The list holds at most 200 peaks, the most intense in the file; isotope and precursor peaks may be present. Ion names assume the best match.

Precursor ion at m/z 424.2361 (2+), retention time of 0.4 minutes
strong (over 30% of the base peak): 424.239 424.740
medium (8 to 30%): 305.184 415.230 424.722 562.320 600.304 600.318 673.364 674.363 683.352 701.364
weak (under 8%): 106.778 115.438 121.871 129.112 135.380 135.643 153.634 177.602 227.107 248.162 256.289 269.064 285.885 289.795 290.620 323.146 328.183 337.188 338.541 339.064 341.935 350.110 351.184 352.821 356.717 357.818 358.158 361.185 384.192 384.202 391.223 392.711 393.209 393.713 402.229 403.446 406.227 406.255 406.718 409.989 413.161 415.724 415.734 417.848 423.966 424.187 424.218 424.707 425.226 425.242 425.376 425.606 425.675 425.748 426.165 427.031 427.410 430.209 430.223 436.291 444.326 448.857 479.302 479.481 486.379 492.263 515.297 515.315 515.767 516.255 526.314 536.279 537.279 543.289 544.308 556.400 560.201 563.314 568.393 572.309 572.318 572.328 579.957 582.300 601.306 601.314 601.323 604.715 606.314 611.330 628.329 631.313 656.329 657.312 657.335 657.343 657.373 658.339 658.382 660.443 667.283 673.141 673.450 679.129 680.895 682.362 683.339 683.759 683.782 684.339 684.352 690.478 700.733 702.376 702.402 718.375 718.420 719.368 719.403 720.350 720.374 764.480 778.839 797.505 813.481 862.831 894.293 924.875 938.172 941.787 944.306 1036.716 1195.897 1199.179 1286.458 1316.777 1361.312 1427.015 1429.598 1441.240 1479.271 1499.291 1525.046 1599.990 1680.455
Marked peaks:
248.162	y2
305.184	y3
351.184	b7^2
415.230	prec-H2O^2
415.724	prec-NH3^2
415.734	prec-H2O^2 M+1
424.239	prec^2
424.740	prec^2 M+1
425.242	prec^2 M+2
430.209	b4
515.297	a5
543.289	b5
544.308	y6-H2O
562.320	y6
572.318	a6
582.300	b6-H2O
600.304	b6
601.306	b6 M+1
673.364	a7
683.352	b7-H2O
701.364	b7
718.420	y7
Peptide candidates:
1. ERGSIGTK [98%]
Formula: C34H62N12O13 | Precursor mass error: +2.0 ppm | Cleavages seen: 6 of 7 | Protein: Sterol carrier protein 2 (Scp2, P32020) | Neutral mass: 846.458 Da

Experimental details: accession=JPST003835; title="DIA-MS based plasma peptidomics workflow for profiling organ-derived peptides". Species of origin: Mus musculus. No protease step here; the peptides were measured undigested. The data come from timsTOF HT.